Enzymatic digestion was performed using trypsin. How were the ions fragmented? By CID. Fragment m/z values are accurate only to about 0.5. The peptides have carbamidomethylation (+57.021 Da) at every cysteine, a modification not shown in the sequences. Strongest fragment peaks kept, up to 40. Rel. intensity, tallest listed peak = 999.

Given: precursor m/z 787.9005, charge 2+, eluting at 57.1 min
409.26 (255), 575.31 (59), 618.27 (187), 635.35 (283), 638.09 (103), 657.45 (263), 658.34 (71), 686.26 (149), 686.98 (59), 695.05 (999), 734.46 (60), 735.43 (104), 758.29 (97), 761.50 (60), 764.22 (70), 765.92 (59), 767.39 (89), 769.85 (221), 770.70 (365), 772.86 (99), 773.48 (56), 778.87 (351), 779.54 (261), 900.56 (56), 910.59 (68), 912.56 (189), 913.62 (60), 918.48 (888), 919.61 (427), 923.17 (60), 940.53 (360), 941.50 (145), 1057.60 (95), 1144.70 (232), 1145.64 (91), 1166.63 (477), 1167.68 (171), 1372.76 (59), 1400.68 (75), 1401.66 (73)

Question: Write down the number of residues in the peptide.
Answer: The peptide has 14 residues.

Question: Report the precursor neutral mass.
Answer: Evaluating 2 × (m/z − 1.00728) gives 1573.786 Da.

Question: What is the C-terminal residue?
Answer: Arginine, i.e. R.

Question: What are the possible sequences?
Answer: GENISRPSVPESFR
Confidence: 0.99

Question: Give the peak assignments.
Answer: 409.26 y3, 618.27 y5-NH3 or b12-H2O++, 635.35 y5, 638.09 y11++, 657.45 b6, 658.34 b6 iso1, 695.05 y12++, 734.46 y6, 778.87 prec-H2O++, 900.56 y8-H2O, 912.56 a9, 918.48 y8, 919.61 y8 iso1, 940.53 b9, 941.50 b9 iso1, 1057.60 y9-NH3, 1144.70 y10-NH3, 1145.64 y10-NH3 iso1, 1166.63 b11, 1167.68 b11 iso1, 1372.76 a13, 1400.68 b13, 1401.66 b13 iso1

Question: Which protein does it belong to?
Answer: DNA-directed RNA polymerase subunit beta (rpoB, A6QEJ4), residues 1116 to 1129.

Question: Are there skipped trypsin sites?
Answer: No missed cleavages.

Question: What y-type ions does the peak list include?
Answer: y3, y5, y6, y8, y11 and y12.